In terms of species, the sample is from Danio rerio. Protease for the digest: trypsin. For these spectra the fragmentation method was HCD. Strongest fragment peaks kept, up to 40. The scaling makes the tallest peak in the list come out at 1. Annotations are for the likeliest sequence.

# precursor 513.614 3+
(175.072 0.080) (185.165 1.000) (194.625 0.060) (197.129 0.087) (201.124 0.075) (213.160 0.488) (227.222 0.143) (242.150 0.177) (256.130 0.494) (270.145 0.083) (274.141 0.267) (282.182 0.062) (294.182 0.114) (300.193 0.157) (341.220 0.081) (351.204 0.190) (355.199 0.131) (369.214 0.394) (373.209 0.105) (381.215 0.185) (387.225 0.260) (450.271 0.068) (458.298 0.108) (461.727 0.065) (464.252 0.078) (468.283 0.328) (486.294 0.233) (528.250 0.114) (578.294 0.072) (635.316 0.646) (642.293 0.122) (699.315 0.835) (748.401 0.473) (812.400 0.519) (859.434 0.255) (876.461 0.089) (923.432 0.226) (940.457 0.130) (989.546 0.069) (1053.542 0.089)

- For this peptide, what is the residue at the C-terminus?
  K (lysine).

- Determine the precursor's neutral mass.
  1537.820 Da, from (m/z − 1.00728) × 3.

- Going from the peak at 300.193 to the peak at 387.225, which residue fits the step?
  The difference is 87.032, which corresponds to serine (S), residue mass 87.032.

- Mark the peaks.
  175.072 -> internal SS; 185.165 -> a2; 201.124 -> internal IS; 213.160 -> b2; 242.150 -> internal LQ; 256.130 -> internal SSV-H2O; 274.141 -> internal SSV; 282.182 -> b3-H2O; 294.182 -> y2; 300.193 -> b3; 341.220 -> internal VLQ; 369.214 -> b4-H2O; 381.215 -> y3; 387.225 -> b4; 458.298 -> a5; 461.727 -> y8-H2O++; 464.252 -> y4-CH4SO; 468.283 -> b5-H2O; 486.294 -> b5; 528.250 -> y4; 578.294 -> y5-CH4SO; 635.316 -> y6-CH4SO; 642.293 -> y5; 699.315 -> y6; 748.401 -> y7-CH4SO; 812.400 -> y7; 876.461 -> y8-CH4SO; 923.432 -> y8-NH3; 940.457 -> y8; 989.546 -> y9-CH4SO; 1053.542 -> y9

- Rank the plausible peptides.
  VISSVLQLGNM(+15.99)SFK
Reliability: 99%
Other contenders: -

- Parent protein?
  Myosin-9 isoform X1 (myh9b, A0AC58J082), residues 347 to 360.

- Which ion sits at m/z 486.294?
  The peak at m/z 486.294 is b5: the first 5 residues (VISSV), charge 1+.